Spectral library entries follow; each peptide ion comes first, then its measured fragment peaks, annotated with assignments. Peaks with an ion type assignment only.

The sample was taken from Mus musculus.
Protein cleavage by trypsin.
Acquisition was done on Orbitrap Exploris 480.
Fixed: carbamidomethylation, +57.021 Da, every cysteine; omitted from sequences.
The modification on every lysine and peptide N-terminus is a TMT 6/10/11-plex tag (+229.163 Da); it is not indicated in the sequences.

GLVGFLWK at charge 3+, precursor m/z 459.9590
m/z=120.081, I=58 F immonium
m/z=159.092, I=23 W immonium
m/z=230.172, I=37 tag ion
m/z=273.168, I=23 y(2)-NH3++
m/z=287.191, I=15 b(1)+
m/z=372.282, I=11 a(2)+
m/z=376.276, I=49 y(1)+
m/z=400.277, I=38 b(2)+
m/z=471.349, I=15 a(3)+
m/z=499.343, I=32 b(3)+
m/z=556.368, I=100 b(4)+
m/z=562.356, I=79 y(2)+
m/z=675.439, I=68 y(3)+
m/z=703.431, I=33 b(5)+
Chance of being right: 99%

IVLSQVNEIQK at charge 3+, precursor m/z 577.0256
m/z=230.171, I=38 tag ion
m/z=343.255, I=30 b(1)+
m/z=376.276, I=58 y(1)+
m/z=442.324, I=78 b(2)+
m/z=504.335, I=100 y(2)+
m/z=555.408, I=76 b(3)+
m/z=617.419, I=51 y(3)+
m/z=624.428, I=49 b(4)-H2O+
m/z=642.444, I=32 b(4)+
m/z=752.487, I=37 b(5)-H2O+
m/z=770.497, I=60 b(5)+
Chance of being right: 99%

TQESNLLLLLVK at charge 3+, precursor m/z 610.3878
m/z=199.181, I=10 internal-LL-CO
m/z=202.082, I=2 internal-SN
m/z=227.176, I=9 internal-LL
m/z=230.170, I=24 tag ion
m/z=303.225, I=2 a(1)+
m/z=376.276, I=62 y(1)+
m/z=459.274, I=6 b(2)+
m/z=475.344, I=78 y(2)+
m/z=570.306, I=5 b(3)-H2O+
m/z=588.318, I=9 b(3)+
m/z=588.427, I=53 y(3)+
m/z=657.336, I=9 b(4)-H2O+
m/z=675.347, I=6 b(4)+
m/z=701.514, I=30 y(4)+
m/z=761.400, I=7 a(5)+
m/z=771.388, I=17 b(5)-H2O+
m/z=789.395, I=68 b(5)+
m/z=814.598, I=15 y(5)+
m/z=874.485, I=22 a(6)+
m/z=884.469, I=20 b(6)-H2O+
m/z=902.479, I=100 b(6)+
m/z=987.571, I=5 a(7)+
m/z=997.557, I=12 b(7)-H2O+
m/z=1015.563, I=49 b(7)+
m/z=1110.634, I=3 b(8)-H2O+
m/z=1128.647, I=19 b(8)+
Chance of being right: 99%